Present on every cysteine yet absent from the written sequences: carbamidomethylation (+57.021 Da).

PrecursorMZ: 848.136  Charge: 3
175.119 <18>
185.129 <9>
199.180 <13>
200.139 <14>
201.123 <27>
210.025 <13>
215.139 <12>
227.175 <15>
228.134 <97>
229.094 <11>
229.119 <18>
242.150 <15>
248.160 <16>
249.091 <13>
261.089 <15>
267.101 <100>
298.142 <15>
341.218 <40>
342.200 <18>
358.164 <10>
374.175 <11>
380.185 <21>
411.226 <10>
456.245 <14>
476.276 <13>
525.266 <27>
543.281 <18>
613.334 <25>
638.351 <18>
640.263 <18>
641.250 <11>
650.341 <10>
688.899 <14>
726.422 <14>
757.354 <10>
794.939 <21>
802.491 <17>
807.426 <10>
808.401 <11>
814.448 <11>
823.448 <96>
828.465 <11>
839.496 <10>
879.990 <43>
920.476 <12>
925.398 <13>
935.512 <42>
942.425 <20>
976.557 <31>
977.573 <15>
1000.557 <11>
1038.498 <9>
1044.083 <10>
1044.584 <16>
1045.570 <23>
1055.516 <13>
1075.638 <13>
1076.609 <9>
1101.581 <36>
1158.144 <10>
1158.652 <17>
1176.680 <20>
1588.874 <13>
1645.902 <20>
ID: [Carbamyl]-ALLDSLQLGPDSLTVHLIHEVTK - 0.99
Formula: C113H188N30O36
Calculated monoisotopic mass: 2541.3803 Da
Bonds covered: 16 of 22
From protein: Neutral alpha-glucosidase AB (GANAB, Q14697)
Location: 62-84
Stretches of unproven order: A1-L2, L6-Q7, P10-D11, S12-L13, E20-V21, T22-K23
Peak labels: 199.18 -> internal LL-CO, 200.14 -> a2, 201.12 -> internal SL, 215.14 -> internal LT, 227.18 -> internal LL, 228.13 -> b2, 229.12 -> internal LD, 242.15 -> internal LQ, 248.16 -> y2, 341.22 -> b3, 342.20 -> internal LLD, 456.25 -> b4, 476.28 -> y4, 525.27 -> b5-H2O, 543.28 -> b5, 613.33 -> y5, 638.35 -> b6-H2O, 688.90 -> y12++, 726.42 -> y6, 794.94 -> y14++, 814.45 -> y15-H2O++, 823.45 -> y15++, 839.50 -> y7, 879.99 -> y16++, 935.51 -> y17-NH3++, 976.56 -> y8, 1000.56 -> y18++, 1044.08 -> y19++, 1044.58 -> y19++ M+1, 1075.64 -> y9, 1101.58 -> y20++, 1158.14 -> y21++, 1158.65 -> y10-H2O, 1176.68 -> y10, 1588.87 -> y14, 1645.90 -> y15

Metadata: Species sampled: Homo sapiens. Recorded for this sample: material: lung tissue; clinical group: lung adenocarcinoma tumor; method: nanoLC-MS/MS, Q Exactive Plus, data-dependent, label-free. For digestion, trypsin was used. MS/MS fragmentation: HCD.